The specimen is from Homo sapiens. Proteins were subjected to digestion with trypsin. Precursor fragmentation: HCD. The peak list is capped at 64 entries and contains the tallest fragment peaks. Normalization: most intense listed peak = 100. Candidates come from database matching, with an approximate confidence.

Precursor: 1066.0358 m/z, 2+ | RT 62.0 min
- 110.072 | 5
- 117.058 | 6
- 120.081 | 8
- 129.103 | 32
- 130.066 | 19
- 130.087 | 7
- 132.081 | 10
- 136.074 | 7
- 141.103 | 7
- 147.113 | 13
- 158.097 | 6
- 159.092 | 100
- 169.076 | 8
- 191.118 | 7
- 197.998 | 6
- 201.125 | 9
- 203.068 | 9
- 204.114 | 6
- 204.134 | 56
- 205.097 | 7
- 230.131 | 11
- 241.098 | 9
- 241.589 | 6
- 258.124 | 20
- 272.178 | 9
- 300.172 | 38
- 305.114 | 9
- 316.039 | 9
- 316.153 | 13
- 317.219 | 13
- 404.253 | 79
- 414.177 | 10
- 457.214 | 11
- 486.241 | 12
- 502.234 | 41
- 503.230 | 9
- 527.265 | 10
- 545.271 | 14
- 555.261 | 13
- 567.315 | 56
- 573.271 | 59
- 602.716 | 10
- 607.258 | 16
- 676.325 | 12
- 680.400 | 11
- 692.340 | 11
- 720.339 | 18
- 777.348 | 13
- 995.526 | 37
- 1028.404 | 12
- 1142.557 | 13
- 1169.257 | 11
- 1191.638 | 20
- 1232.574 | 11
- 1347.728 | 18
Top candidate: SDIWAFGVLM(ox)WEIYSLGK (prob. 0.99)
Mods: oxidation on M10
Elemental formula: C102H147N21O27S
Share of listed intensity explained: 74%
Bonds covered: 14 of 17
Protein match: Tyrosine-protein kinase BTK (BTK, Q06187)
Labelled peaks: 147.113 is y1 | 204.134 is y2 | 317.219 is y3 | 404.253 is y4 | 567.315 is y5 | 680.400 is y6 | 995.526 is y8 | 1142.557 is y9 | 203.068 is b2 | 316.153 is b3 | 502.234 is b4 | 573.271 is b5 | 720.339 is b6 | 777.348 is b7 | 129.103 is y1-H2O | 130.087 is y1-NH3 | 555.261 is b5-H2O | 545.271 is a5 | 692.340 is a6 | 201.125 is internal-SL | 205.097 is internal-FG | 230.131 is internal-WA-CO | 258.124 is internal-WA | 272.178 is internal-IW-CO | 300.172 is internal-IW | 486.241 is internal-DIWA | 120.081 is imm(F) | 136.074 is imm(Y) | 159.092 is imm(W)